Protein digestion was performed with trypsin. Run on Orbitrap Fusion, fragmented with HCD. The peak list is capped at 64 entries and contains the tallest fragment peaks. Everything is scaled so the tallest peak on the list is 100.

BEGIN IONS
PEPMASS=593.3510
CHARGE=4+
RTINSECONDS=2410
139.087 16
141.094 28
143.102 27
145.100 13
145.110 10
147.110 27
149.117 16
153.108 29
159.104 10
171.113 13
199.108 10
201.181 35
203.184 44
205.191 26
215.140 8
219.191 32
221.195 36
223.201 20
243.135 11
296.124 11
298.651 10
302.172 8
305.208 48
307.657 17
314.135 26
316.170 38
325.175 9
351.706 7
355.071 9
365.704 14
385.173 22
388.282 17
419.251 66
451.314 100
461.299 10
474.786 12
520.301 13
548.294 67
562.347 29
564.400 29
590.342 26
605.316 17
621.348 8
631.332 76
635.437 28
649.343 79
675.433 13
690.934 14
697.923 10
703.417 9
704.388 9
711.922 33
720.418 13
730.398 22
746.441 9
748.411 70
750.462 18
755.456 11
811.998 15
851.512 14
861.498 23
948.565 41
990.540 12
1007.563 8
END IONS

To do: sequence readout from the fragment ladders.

Given a precursor m/z of 593.3510 and a charge of 4+, the neutral mass equals 2369.375 Da.

y ladder as read from the C-terminus, with water plus a proton (19.018) as the base:
y1 451.314: +432.296 = K(+304.21)
y2 564.400: +113.086 = L/I
y3 635.437: +71.037 = A
y4 750.462: +115.025 = D
y5 851.512: +101.050 = T
y6 948.565: +97.053 = P
Gap between the last y ion and the whole peptide (MH+): 1421.82 = a gap, left open

b fragments, read from the N-terminus, starting with one proton (1.007):
b1 419.251: +418.244 = N with the terminal +304.21
b2 548.294: +129.043 = E
b3 649.343: +101.049 = T
b4 748.411: +99.068 = V
b5 861.498: +113.087 = L/I
b6 990.540: +129.042 = E

Joining the ladders at b 990.540 and y 948.565: 432.28 = K(+304.21)

It matches (itraq8)-NETVIEK(itraq8)PTDALK(itraq8), which is 2369.393 Da by calculation. The steps do not tell L from I, so the letters chosen there are not shown by the ladders.

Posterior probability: 0.99
Peak labels: {"y1": 451.314, "y2": 564.400, "y3": 635.437, "y4": 750.462, "y5": 851.512, "y6": 948.565, "y6++": 474.786, "y7++": 690.934, "y8++": 755.456, "y9++": 811.998, "b1": 419.251, "b2": 548.294, "b3": 649.343, "b4": 748.411, "b5": 861.498, "b6": 990.540, "b7++": 711.922, "b3-H2O": 631.332, "b4-H2O": 730.398, "a2": 520.301, "a3": 621.348, "a4": 720.418, "int. PT-CO": 171.113, "int. PT": 199.108, "int. IE-CO": 215.140, "int. IE": 243.135, "int. PTD-H2O": 296.124, "int. PTD": 314.135, "int. PTDA": 385.173, "int. EK(itraq8)": 562.347, "int. IEK(itraq8)": 675.433}